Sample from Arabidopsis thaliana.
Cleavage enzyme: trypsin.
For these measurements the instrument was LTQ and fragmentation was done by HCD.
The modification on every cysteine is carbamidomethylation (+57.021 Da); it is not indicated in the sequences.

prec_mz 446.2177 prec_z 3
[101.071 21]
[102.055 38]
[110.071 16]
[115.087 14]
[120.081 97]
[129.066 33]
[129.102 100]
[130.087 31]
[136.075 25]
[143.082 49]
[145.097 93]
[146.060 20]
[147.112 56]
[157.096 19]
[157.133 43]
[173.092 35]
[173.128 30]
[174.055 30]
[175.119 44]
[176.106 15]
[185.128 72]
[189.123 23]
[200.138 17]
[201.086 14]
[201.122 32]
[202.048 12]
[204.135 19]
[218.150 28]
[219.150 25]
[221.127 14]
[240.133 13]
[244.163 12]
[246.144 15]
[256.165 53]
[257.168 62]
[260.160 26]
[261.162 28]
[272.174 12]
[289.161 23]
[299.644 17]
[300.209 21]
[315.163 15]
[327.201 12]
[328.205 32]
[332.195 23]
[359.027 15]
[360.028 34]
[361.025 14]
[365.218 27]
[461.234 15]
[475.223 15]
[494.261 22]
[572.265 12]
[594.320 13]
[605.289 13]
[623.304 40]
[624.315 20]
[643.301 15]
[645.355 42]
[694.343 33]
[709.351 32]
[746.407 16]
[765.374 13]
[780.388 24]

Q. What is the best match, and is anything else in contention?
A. AKDEQAAEEFAK [almost certain]

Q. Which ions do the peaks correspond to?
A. 129.102 [y1-H2O], 120.081 [immonium F], 147.112 [y1], 623.304 [y5], 102.055 [immonium E], 694.343 [y6], 201.122 [y2-NH3], 130.087 [y1-NH3], 218.150 [y2], 365.218 [y3], 494.261 [y4], 101.071 [immonium Q], 200.138 [b2], 643.301 [b6], 315.163 [b3], 605.289 [y5-H2O], 765.374 [y7], 572.265 [b5]

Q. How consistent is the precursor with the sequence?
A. +0.5 ppm, based on a calculated m/z of 446.2175.

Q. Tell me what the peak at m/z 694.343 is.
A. Ion: y6. m/z: 694.343. Corresponds to the last 6 residues (AEEFAK), charge 1+.

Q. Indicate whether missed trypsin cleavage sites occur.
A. The peptide has 1, after K2.

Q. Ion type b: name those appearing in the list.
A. b2, b3, b5 and b6.